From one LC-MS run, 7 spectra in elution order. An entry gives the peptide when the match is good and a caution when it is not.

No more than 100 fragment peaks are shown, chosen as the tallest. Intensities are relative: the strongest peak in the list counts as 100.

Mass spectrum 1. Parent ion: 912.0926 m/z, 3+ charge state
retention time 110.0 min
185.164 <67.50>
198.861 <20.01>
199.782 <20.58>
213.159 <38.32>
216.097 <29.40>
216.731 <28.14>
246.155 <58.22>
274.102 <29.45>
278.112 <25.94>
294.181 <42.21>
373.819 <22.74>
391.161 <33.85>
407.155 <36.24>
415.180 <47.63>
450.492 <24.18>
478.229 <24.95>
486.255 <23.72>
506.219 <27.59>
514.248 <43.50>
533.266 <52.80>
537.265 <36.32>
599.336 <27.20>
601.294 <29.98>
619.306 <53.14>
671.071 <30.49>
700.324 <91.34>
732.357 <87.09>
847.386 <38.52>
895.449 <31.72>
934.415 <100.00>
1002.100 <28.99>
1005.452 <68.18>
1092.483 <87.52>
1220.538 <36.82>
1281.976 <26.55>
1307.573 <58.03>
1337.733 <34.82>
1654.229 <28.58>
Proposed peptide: VIEDGIVSIEDAGESQSASDAQSAEAR (0.90)
Assigned peaks: 934.415 y9, 1092.483 y11, 732.357 y7, 1005.452 y10, 185.164 a2, 246.155 y2, 1307.573 y13, 533.266 y5, 415.180 int(IEDG), 514.248 b5, 847.386 y8, 213.159 b2, 1220.538 y12, 274.102 int(GES), 216.097 int(SQ), 486.255 a5

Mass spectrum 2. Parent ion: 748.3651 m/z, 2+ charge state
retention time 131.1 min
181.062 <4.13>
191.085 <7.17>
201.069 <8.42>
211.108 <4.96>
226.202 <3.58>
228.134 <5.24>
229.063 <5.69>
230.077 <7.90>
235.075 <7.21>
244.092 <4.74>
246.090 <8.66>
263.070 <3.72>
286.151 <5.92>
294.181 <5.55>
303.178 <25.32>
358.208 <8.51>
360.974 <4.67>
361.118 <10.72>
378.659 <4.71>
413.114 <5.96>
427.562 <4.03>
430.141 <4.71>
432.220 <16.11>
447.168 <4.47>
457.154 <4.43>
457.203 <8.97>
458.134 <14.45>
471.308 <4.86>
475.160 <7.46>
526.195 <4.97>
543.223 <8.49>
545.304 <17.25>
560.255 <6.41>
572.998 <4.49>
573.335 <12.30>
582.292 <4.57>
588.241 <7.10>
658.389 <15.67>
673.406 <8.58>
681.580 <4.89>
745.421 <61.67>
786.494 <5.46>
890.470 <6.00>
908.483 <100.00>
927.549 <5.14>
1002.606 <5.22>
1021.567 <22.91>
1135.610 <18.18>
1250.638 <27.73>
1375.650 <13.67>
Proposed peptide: MNDNLYSLIEQR (0.99)
Assigned peaks: 908.483 y7, 745.421 y6, 1250.638 y10, 303.178 y2, 1021.567 y8, 1135.610 y9, 545.304 y4, 432.220 y3, 658.389 y5, 458.134 b4-NH3, 361.118 b3, 457.203 int(NDNL), 246.090 b2, 230.077 int(ND), 475.160 b4, 588.241 b5, 890.470 y7-H2O, 286.151 y2-NH3, 229.063 b2-NH3, 228.134 int(NL), 447.168 a4, 457.154 b4-H2O

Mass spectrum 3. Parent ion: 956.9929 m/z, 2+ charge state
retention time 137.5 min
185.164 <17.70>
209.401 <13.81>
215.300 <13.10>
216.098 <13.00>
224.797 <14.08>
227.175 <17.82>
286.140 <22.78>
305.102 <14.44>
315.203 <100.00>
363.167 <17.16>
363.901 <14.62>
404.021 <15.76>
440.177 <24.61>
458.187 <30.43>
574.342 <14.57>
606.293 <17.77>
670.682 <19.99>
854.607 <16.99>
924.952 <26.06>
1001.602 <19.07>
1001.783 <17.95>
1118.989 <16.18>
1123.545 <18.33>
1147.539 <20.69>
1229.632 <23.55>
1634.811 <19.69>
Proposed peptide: IGDDGLIEAVATGGESIPAK (0.60)
Assigned peaks: 315.203 y3, 458.187 b5, 440.177 b5-H2O, 1229.632 y13, 286.140 b3, 216.098 int(TGG)

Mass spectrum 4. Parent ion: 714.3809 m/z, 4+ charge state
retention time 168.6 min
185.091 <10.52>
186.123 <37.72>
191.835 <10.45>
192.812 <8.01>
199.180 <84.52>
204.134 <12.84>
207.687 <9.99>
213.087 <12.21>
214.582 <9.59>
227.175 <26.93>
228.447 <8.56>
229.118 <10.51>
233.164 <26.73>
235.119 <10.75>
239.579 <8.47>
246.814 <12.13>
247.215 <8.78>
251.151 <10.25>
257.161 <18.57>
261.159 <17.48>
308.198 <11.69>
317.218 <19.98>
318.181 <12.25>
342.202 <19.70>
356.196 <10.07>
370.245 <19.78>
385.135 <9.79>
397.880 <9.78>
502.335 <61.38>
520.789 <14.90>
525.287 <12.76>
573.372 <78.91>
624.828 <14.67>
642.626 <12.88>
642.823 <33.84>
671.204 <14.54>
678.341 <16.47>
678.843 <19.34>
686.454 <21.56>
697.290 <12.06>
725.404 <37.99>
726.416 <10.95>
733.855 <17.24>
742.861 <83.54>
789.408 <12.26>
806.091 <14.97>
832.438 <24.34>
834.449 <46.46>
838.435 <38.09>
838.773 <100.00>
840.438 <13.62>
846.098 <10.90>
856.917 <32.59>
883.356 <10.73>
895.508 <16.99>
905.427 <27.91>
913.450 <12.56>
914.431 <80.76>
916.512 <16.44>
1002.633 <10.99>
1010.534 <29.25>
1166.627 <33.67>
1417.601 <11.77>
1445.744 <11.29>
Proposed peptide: LLDPPLHEFLPHTDAEIDDLAGKIGK (0.90)
Assigned peaks: 838.773 y23+++ M+1, 199.180 a2, 573.372 y6, 502.335 y5, 838.435 y23+++, 186.123 y2-H2O, 227.175 b2, 686.454 y7, 317.218 y3, 370.245 int(LAGK), 342.202 b3, 257.161 int(AGK), 916.512 y9, 806.091 y22+++, 840.438 y16++, 204.134 y2, 913.450 b16++, 308.198 int(PPL), 1445.744 y14

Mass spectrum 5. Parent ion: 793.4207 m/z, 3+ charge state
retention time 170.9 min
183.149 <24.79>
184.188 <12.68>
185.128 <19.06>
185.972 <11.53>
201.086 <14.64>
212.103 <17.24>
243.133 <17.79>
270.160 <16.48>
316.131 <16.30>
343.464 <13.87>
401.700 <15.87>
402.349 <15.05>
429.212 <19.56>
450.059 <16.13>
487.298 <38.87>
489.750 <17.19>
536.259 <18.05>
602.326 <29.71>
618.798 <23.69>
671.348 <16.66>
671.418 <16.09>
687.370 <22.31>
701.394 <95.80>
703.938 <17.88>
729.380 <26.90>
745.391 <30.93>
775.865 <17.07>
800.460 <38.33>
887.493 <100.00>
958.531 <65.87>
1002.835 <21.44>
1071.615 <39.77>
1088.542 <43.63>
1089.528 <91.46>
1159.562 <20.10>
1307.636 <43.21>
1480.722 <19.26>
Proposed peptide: KINM[+15.9949]LEEGTGFALASVVDQAIR (0.90)
Assigned peaks: 887.493 y8, 701.394 y6, 1089.528 b10, 958.531 y9, 1307.636 b12, 1071.615 y10, 487.298 y4, 800.460 y7, 745.391 b6, 602.326 y5, 618.798 b11++, 429.212 b7-NH3++, 185.128 int(AL), 536.259 b10-H2O++, 243.133 b4-H2O++

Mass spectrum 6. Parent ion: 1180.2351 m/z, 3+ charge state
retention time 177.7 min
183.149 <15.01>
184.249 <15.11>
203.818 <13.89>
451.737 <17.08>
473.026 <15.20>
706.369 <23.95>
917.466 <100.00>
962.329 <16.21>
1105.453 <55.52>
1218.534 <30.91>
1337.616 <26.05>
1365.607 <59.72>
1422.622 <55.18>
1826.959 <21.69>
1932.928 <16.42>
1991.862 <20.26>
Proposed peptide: FNREQAEDDLFGPLSEIEGLTLM[+15.9949]PNTSGAATAK (0.60)
Assigned peaks: 917.466 y10, 1365.607 b11, 1105.453 b9, 1422.622 b12, 1218.534 b10, 1337.616 a11, 706.369 y8

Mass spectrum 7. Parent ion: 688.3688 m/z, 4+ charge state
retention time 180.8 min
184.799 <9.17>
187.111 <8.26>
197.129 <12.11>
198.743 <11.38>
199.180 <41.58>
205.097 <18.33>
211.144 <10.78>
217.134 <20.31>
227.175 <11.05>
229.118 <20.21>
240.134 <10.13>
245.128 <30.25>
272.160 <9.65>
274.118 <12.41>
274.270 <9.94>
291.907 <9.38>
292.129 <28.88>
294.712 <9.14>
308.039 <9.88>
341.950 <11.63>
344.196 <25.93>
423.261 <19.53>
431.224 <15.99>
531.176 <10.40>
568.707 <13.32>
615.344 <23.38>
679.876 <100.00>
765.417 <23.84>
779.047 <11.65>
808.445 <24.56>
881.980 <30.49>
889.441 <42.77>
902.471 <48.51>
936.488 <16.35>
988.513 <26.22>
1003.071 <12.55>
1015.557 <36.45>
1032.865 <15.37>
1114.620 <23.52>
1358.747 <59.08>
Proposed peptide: LKEEGFNAVFGSLPFVIHDVQYIK (0.90)
Assigned peaks: 679.876 y11++, 1358.747 y11, 902.471 y7, 889.441 b8, 1015.557 y8, 881.980 y15++, 245.128 int(PF), 292.129 int(QY), 988.513 b9, 344.196 int(PFV), 808.445 y14++, 765.417 y6, 1114.620 y9, 217.134 int(PF-CO), 423.261 y3, 205.097 int(GF), 211.144 int(LP)

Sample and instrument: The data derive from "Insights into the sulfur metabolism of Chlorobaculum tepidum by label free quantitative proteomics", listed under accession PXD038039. The sample was taken from Chlorobaculum tepidum TLS. The peptides come from proteins digested with trypsin. Fragment ions were generated by HCD.